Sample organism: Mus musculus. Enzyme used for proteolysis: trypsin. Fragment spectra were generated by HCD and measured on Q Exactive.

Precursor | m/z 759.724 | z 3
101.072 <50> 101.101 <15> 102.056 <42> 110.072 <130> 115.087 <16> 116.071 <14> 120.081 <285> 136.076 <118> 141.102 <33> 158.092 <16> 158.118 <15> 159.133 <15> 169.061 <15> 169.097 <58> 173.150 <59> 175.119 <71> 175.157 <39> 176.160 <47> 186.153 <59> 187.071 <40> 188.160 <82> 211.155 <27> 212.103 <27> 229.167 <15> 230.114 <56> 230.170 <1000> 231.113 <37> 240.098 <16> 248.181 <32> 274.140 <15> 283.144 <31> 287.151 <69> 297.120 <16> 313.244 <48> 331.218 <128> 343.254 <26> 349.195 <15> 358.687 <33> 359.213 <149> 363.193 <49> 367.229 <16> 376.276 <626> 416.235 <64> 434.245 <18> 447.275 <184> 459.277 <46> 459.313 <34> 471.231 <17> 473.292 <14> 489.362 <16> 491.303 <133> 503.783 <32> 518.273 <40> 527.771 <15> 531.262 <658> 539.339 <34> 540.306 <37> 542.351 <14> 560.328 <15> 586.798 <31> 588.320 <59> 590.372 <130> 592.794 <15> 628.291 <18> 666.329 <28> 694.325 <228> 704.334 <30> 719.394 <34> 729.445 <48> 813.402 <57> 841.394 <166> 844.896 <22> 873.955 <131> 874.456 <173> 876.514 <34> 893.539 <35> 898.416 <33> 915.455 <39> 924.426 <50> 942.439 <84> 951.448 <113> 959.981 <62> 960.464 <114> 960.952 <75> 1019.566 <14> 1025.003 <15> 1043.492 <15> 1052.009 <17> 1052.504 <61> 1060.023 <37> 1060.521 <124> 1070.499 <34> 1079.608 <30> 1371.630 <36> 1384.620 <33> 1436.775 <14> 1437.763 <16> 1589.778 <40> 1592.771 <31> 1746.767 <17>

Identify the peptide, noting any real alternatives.
1. [TMT6plex]-EGDYFTQQGEFRVDK[TMT6plex] (almost certain, 99%)

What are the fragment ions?
101.072 imm(Q)
102.056 imm(E)
120.081 imm(F)
136.076 imm(Y)
169.061 internal GE-H2O
187.071 internal GE
212.103 internal TQ-H2O
230.114 internal TQ
230.170 tag ion
331.218 a1
359.213 b1
376.276 y1
416.235 b2
447.275 y5++
473.292 y2-H2O
491.303 y2
518.273 internal FRVD
531.262 b3
540.306 y7++
590.372 y3
666.329 a4
694.325 b4
729.445 y4-NH3
813.402 a5
841.394 b5
873.955 y12++
874.456 y12++ isotope
876.514 y5-NH3
893.539 y5
924.426 b6-H2O
942.439 b6
951.448 b14++
959.981 y14++
1070.499 b7
1079.608 y7
1384.620 b10
1436.775 y10